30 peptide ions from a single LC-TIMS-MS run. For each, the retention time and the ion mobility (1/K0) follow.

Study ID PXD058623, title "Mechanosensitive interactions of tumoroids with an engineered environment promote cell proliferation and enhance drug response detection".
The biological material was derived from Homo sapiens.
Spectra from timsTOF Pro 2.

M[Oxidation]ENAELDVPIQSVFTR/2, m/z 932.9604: 36.1 min, 1/K0 1.090
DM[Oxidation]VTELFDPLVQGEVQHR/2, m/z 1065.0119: 37.0 min, 1/K0 1.175
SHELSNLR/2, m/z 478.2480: 8.7 min, 1/K0 0.792
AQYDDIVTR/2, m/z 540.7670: 16.4 min, 1/K0 0.833
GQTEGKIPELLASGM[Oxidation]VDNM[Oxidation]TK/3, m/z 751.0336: 25.9 min, 1/K0 0.982
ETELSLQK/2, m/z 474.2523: 14.2 min, 1/K0 0.781
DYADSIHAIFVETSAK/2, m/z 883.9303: 35.1 min, 1/K0 1.074
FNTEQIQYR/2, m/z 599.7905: 18.3 min, 1/K0 0.878
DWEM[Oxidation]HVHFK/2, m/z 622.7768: 17.8 min, 1/K0 0.886
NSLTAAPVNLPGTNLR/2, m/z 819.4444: 30.4 min, 1/K0 1.033
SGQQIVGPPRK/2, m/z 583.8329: 8.6 min, 1/K0 0.860
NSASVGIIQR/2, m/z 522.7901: 15.2 min, 1/K0 0.818
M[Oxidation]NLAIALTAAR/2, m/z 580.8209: 28.7 min, 1/K0 0.877
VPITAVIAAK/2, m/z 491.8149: 26.1 min, 1/K0 0.780
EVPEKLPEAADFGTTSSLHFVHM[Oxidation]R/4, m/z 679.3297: 28.4 min, 1/K0 0.891
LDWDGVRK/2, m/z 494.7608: 16.1 min, 1/K0 0.826
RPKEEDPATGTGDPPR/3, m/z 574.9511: 6.6 min, 1/K0 0.837
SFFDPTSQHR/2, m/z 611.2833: 18.6 min, 1/K0 0.862
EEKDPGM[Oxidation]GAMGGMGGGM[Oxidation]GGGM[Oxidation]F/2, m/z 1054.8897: 21.5 min, 1/K0 1.136
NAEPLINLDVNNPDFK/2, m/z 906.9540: 34.2 min, 1/K0 1.121
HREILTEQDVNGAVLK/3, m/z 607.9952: 19.1 min, 1/K0 0.845
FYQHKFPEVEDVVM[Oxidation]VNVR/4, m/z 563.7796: 29.7 min, 1/K0 0.816
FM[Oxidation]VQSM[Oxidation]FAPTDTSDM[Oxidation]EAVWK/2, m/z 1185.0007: 31.9 min, 1/K0 1.234
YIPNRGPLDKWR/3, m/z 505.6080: 18.4 min, 1/K0 0.768
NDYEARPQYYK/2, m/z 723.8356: 11.1 min, 1/K0 0.949
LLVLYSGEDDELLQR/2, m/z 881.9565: 35.6 min, 1/K0 1.074
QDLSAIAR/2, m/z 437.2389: 15.4 min, 1/K0 0.758
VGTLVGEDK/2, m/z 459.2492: 11.5 min, 1/K0 0.775
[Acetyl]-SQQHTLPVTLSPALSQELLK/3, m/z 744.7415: 38.8 min, 1/K0 1.006
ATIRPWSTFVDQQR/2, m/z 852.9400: 28.6 min, 1/K0 1.065